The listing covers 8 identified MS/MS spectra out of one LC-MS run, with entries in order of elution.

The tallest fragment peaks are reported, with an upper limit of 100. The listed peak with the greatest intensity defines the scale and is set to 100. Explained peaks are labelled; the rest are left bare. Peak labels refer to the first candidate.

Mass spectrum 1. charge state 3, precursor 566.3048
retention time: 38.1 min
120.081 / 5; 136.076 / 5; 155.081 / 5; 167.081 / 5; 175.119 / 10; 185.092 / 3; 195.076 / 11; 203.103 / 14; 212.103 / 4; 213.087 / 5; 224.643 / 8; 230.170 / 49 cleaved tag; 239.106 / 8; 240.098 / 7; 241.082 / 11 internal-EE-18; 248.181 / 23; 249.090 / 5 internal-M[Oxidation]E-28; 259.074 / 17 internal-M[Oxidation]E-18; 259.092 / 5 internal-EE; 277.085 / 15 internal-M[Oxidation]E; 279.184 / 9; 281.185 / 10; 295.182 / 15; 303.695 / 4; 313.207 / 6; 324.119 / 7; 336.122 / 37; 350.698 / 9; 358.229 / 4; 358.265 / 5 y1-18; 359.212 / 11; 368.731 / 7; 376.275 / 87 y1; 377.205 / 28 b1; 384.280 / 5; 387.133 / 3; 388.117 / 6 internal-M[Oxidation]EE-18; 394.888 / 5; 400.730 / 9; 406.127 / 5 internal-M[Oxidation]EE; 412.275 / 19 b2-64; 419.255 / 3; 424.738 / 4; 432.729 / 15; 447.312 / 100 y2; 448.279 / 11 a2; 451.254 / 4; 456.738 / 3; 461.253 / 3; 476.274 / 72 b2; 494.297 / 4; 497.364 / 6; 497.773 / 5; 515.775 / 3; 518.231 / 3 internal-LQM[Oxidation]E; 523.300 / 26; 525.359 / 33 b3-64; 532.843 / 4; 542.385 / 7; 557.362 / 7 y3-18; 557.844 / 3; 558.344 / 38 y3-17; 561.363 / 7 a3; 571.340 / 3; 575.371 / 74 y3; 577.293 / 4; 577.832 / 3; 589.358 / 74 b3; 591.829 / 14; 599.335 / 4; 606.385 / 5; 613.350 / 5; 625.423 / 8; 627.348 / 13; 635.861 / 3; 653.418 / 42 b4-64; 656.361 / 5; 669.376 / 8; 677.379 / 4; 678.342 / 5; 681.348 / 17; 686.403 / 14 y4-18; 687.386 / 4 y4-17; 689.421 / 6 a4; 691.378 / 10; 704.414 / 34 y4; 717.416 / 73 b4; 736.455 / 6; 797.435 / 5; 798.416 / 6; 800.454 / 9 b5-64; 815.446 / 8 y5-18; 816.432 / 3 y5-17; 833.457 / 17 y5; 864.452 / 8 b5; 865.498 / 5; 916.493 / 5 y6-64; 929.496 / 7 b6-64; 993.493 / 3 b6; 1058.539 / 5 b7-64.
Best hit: [TMT6plex]-M[Oxidation]VLQM[Oxidation]EEQAK[TMT6plex]
Est. probability: 0.99
Runners-up: none found
Formula: C66[13C]8H127N15[15N]2O23S2; Intensity explained: 66%; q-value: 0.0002

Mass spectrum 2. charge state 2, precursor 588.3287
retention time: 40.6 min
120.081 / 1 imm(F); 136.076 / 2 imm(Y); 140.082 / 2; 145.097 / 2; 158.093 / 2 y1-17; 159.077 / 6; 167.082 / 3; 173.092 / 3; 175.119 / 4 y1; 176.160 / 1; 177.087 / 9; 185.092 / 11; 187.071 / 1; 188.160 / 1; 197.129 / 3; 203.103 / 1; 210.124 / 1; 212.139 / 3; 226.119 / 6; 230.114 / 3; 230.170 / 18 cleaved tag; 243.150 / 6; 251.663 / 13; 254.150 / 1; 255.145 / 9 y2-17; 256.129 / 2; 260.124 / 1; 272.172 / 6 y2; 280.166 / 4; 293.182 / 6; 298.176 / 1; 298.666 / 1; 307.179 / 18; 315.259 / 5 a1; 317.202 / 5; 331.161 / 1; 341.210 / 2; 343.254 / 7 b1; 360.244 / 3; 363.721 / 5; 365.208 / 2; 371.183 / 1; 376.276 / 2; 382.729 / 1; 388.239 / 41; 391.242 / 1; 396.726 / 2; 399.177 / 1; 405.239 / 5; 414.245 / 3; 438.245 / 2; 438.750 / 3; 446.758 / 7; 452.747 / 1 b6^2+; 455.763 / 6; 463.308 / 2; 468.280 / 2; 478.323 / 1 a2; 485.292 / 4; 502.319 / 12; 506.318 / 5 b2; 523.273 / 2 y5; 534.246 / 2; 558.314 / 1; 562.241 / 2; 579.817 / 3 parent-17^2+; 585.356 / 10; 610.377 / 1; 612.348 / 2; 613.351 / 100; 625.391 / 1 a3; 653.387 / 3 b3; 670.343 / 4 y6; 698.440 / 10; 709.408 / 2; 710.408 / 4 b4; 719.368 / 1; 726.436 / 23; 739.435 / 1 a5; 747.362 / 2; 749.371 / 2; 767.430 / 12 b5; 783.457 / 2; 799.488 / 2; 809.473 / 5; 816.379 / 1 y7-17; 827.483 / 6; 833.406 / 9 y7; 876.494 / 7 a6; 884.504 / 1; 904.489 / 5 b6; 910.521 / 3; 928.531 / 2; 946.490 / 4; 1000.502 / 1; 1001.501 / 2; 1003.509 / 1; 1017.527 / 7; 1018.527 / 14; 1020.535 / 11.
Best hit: [TMT6plex]-LYFGGHPR
Est. probability: 0.99
Runners-up: none found
Formula: C53[13C]4H83N14[15N]O12; Intensity explained: 21%; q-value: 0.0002

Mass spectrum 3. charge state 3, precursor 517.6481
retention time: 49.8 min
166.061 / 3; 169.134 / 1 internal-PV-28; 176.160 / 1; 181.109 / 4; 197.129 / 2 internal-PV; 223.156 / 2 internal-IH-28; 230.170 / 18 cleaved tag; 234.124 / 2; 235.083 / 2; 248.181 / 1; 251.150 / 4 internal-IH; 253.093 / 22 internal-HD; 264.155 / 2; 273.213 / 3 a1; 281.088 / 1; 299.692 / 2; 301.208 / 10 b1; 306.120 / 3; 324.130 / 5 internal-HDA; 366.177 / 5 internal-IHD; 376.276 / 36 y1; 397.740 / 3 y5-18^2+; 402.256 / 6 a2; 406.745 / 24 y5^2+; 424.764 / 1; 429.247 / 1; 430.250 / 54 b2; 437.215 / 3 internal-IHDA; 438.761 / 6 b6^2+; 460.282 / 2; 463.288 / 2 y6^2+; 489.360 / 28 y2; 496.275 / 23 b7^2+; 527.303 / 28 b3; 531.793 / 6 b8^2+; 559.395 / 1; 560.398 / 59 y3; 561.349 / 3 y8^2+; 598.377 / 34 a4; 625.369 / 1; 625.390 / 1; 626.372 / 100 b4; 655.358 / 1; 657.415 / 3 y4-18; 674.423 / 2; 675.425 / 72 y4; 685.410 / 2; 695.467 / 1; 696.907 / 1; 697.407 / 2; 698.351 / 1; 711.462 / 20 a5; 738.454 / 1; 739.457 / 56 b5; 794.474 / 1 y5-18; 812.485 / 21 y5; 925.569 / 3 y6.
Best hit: [TMT6plex]-AEPVIHDALK[TMT6plex]
Est. probability: 0.99
Runners-up: none found
Formula: C65[13C]8H121N15[15N]2O19; Intensity explained: 94%; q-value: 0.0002

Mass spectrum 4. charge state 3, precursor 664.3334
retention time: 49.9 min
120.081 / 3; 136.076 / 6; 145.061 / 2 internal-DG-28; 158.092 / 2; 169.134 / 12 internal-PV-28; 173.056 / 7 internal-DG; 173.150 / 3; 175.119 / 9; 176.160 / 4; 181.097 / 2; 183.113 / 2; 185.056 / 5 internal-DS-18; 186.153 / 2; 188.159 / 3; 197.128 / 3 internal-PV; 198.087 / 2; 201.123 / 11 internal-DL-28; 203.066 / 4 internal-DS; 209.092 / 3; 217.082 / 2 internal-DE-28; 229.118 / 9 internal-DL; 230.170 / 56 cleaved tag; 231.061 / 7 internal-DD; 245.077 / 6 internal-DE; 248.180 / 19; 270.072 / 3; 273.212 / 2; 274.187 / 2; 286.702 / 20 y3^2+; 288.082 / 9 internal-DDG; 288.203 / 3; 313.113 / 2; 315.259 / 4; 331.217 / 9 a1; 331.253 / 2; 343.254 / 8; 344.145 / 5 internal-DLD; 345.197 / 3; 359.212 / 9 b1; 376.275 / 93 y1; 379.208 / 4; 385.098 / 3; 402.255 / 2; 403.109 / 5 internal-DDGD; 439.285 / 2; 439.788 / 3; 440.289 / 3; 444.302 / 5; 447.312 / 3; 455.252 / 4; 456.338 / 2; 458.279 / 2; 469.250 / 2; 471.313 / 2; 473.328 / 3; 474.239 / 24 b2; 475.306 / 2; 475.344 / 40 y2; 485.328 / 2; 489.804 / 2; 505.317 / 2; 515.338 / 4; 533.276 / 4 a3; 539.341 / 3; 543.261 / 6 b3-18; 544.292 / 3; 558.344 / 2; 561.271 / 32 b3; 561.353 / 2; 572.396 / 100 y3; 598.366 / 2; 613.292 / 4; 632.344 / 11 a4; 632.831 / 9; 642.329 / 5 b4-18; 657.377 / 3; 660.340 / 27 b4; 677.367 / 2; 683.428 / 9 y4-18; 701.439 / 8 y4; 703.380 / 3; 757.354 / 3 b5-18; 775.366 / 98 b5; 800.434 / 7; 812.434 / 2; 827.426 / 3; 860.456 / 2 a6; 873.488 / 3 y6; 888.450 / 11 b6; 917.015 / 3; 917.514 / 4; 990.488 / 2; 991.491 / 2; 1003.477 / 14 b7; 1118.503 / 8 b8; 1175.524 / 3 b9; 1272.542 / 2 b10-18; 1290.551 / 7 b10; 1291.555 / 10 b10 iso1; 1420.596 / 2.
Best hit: [TMT6plex]-EDSVDLDDGDEPVK[TMT6plex]
Est. probability: 0.99
Runners-up: none found
Formula: C78[13C]8H137N17[15N]2O34; Intensity explained: 77%; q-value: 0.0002

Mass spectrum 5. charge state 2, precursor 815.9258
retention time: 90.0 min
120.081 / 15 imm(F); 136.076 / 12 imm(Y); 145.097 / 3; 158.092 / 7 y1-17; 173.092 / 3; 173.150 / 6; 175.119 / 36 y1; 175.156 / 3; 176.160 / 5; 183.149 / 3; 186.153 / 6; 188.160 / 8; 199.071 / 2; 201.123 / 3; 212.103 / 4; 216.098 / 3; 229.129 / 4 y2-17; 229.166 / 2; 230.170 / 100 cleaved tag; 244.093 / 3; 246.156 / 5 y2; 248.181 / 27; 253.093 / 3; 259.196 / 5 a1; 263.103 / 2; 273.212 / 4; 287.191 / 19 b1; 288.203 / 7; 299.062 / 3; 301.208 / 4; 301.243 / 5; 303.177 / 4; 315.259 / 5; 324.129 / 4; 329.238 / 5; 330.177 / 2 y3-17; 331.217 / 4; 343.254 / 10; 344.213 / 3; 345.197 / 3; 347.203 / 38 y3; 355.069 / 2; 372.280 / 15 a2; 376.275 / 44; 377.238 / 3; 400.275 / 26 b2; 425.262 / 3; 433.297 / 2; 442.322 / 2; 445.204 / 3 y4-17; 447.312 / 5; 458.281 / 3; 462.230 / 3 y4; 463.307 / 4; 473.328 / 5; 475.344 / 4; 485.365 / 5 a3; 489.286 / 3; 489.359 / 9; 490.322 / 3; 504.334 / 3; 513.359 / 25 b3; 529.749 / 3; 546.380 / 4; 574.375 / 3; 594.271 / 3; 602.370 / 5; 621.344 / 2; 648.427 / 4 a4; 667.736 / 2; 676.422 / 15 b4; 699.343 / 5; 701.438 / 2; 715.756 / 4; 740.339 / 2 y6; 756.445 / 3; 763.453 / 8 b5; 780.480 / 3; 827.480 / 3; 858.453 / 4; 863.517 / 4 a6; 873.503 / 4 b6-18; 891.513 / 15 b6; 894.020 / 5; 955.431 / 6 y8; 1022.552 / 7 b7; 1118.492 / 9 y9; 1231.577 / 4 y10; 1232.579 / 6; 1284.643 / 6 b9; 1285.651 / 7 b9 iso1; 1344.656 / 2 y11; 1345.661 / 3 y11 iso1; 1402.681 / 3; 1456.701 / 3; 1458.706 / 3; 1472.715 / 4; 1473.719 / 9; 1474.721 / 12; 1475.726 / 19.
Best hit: [TMT6plex]-GLLYSQMFDTAR
Est. probability: 0.99
Runners-up: none found
Formula: C70[13C]4H116N17[15N]O21S; Intensity explained: 54%; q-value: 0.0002

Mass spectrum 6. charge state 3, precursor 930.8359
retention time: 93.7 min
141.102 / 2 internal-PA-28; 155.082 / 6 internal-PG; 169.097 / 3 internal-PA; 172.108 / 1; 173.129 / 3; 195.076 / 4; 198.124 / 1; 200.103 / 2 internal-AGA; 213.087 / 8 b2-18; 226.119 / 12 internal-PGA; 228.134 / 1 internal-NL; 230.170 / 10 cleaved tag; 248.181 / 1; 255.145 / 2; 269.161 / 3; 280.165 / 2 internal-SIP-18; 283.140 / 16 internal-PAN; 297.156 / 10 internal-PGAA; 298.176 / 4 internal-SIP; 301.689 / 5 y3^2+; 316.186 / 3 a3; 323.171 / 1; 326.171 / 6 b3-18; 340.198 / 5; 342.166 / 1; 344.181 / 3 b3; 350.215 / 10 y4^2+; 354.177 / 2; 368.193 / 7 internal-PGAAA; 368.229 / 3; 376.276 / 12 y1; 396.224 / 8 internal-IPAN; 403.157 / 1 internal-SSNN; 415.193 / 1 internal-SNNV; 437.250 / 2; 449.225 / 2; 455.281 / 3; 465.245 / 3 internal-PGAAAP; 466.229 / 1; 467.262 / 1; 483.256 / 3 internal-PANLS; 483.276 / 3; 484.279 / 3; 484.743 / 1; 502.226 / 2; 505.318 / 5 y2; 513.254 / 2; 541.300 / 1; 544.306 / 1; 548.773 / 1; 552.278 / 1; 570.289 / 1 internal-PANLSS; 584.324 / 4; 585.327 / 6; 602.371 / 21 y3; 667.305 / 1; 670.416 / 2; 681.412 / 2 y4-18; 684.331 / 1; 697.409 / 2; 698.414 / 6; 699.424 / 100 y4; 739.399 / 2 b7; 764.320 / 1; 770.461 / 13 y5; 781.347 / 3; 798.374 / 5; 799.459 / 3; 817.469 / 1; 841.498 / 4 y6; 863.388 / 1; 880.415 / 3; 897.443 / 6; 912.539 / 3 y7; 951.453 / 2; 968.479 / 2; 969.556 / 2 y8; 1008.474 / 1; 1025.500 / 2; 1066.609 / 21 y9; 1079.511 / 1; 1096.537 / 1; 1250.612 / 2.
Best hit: [Acetyl]-TSIPANLSSNNVAGAATLPGAAAPPEK[TMT6plex]
Est. probability: 0.90
Runners-up: none found
Formula: C118[13C]4H201N32[15N]O41; Intensity explained: 74%; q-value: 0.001

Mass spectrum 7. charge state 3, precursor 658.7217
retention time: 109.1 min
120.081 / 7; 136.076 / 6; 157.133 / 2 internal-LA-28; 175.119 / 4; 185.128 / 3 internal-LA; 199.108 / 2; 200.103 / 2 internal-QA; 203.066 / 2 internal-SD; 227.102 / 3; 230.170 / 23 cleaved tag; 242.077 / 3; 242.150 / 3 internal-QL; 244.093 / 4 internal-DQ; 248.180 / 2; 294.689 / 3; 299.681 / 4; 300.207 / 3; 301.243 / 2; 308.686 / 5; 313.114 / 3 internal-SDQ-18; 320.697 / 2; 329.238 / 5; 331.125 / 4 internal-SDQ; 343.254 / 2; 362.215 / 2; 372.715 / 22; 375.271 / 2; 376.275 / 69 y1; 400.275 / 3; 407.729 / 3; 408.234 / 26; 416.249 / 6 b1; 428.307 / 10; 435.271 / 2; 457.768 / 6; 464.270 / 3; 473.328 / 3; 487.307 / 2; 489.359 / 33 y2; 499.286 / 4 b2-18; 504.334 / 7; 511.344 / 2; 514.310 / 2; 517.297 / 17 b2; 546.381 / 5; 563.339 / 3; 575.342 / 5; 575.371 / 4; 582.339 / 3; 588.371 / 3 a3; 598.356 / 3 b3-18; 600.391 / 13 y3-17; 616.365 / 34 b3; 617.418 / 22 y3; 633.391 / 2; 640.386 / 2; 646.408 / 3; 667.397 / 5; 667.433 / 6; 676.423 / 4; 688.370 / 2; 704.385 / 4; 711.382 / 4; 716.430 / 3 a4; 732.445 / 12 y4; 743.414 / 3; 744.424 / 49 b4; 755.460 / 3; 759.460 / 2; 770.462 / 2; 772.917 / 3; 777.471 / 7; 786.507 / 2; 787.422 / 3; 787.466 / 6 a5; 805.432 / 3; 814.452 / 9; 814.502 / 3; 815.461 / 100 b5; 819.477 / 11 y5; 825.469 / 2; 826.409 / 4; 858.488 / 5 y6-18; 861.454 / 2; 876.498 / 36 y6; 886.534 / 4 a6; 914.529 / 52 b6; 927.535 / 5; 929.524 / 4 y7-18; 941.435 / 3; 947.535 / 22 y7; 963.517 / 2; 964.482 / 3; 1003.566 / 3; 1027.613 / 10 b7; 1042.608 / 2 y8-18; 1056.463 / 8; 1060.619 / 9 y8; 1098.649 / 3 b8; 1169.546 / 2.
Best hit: [TMT6plex]-WTVQAVLAGSDQLK[TMT6plex]
Est. probability: 0.99
Runners-up: none found
Formula: C84[13C]8H150N20[15N]2O25; Intensity explained: 68%; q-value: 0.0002

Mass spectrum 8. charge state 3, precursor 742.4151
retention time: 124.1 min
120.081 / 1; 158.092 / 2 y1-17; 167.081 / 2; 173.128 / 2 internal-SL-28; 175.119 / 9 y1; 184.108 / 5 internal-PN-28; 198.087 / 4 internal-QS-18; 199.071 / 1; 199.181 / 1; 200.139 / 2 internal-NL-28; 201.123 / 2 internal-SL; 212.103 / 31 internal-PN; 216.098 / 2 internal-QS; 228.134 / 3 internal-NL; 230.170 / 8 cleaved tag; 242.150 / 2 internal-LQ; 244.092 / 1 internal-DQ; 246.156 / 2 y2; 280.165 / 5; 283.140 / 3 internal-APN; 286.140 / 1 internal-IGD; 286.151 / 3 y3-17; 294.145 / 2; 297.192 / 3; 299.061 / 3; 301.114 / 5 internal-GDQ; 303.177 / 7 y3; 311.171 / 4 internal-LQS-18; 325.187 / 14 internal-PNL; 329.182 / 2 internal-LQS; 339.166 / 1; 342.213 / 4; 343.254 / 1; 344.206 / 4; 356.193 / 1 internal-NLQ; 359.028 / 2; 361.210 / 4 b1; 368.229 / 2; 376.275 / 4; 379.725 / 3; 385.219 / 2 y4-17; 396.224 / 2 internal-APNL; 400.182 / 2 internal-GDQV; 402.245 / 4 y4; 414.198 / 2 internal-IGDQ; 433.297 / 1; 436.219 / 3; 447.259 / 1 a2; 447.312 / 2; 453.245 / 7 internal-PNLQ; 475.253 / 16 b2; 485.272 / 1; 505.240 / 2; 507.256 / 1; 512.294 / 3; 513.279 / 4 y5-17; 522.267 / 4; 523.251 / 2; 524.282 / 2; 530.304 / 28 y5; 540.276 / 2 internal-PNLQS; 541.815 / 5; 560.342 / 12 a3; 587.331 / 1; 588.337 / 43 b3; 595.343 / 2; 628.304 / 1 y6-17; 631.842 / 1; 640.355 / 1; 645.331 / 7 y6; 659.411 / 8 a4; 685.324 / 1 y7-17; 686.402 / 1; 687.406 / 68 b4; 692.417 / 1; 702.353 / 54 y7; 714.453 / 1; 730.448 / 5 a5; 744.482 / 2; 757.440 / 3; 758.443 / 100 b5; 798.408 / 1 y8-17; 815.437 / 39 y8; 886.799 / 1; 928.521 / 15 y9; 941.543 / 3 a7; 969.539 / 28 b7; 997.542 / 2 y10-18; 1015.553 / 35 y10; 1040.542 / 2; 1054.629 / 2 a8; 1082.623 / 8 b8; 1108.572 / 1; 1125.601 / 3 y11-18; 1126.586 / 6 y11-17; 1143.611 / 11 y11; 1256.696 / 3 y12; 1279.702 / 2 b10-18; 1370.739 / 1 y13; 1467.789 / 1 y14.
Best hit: [TMT6plex]-MNLVAPNLQSLIGDQVGAR
Est. probability: 0.99
Runners-up: none found
Formula: C93[13C]4H166N27[15N]O29S; Intensity explained: 89%; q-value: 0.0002

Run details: Organism: Drosophila melanogaster. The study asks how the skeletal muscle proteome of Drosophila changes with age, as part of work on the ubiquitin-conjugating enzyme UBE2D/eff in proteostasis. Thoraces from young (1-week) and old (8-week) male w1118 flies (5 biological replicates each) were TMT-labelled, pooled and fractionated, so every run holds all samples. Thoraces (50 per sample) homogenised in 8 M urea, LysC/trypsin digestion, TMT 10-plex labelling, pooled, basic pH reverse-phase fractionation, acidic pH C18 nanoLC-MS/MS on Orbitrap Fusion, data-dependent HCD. Sample details: run type: fraction series; strain: w1118; material: thorax (skeletal muscle), male; mixed conditions: age 1 week and 8 weeks; fraction: 12. The peptides result from digestion with trypsin. Fragment spectra were generated by HCD and measured on Orbitrap Fusion.